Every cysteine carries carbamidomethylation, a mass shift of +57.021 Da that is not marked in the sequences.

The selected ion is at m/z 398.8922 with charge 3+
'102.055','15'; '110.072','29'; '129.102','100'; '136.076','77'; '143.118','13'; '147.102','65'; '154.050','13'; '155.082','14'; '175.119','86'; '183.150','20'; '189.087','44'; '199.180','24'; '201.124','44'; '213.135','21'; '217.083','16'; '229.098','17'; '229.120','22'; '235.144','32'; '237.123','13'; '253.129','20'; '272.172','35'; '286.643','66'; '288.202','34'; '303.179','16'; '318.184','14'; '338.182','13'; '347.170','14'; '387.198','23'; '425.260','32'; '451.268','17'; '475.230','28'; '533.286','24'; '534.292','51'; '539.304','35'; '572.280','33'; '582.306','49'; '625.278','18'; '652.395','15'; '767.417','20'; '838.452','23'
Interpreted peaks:
175.119 → y1
288.202 → y2
425.260 → y3
213.135 → y3^2
539.304 → y4
652.395 → y5
767.417 → y6
838.452 → y7
318.184 → y5-17^2
102.055 → imm. E
110.072 → imm. H
Candidate sequences:
#1 KVEADLNHLR | confident, 99%
Modified residues: none
Chemical formula: C51H87N17O16
Mass error: +2.6 ppm
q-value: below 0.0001
Taxon: Chlamydomonas reinhardtii
Observed mass: 1193.655 Da
Order not fixed by the main ion series: K1-E3

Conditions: Organism(s): Chlamydomonas reinhardtii. Sample details: strain: 21gr (CC-1690, mt+); genotype: wild type; material: cilia. Enzyme used for proteolysis: trypsin. Note that the data were acquired on Q Exactive HF with HCD fragmentation.